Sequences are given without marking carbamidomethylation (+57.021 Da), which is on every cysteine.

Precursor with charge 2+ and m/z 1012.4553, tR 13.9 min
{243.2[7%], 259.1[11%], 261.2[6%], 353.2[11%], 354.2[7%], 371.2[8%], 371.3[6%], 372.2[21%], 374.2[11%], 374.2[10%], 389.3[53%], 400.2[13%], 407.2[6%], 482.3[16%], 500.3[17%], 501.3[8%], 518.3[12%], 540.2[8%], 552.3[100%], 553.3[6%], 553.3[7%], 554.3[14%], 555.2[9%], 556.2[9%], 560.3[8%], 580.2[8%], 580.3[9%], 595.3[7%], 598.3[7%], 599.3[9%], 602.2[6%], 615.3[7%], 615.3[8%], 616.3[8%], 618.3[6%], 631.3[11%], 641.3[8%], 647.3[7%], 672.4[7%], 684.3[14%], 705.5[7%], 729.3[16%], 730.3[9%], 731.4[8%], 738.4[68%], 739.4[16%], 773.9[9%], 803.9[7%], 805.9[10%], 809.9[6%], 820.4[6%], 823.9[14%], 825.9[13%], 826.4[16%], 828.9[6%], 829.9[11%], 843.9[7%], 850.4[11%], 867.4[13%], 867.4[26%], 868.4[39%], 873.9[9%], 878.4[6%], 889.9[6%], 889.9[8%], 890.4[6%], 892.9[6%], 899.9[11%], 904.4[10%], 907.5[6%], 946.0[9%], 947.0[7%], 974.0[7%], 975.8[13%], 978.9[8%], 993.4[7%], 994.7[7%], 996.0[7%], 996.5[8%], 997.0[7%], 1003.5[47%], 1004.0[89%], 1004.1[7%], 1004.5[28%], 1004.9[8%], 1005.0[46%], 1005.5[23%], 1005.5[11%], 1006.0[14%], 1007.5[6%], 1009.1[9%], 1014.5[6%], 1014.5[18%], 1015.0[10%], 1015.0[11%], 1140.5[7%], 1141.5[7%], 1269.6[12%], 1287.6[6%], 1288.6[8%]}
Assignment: QLEEDNNSNIEWYQNK (0.99)
Molecular formula: C86H126N24O33; Precursor mass error: +2.0 ppm; Bonds covered: 9 of 15; Protein match: Protein MLP1 (MLP1, Q02455); Neutral mass: 2022.896 Da
Annotated peaks:
mz,ion
243.2,y2-H2O
261.2,y2
353.2,b3-H2O
371.2,b3
372.2,y3-NH3
389.3,y3
482.3,b4-H2O
500.3,b4
552.3,y4
553.3,y4 13C
598.3,b5-NH3
615.3,b5
705.5,y11++
729.3,b6
730.3,b6 13C
738.4,y5
739.4,y5 13C
826.4,b7-NH3
850.4,y6-NH3
867.4,y6
1003.5,parent-H2O++
1140.5,b10-NH3
1269.6,b11-NH3

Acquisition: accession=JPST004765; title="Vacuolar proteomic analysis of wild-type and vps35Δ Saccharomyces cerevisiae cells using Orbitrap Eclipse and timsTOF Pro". The specimen is from Saccharomyces cerevisiae. Proteins were digested with trypsin. The fragment scans are low resolution (about ±0.5 m/z).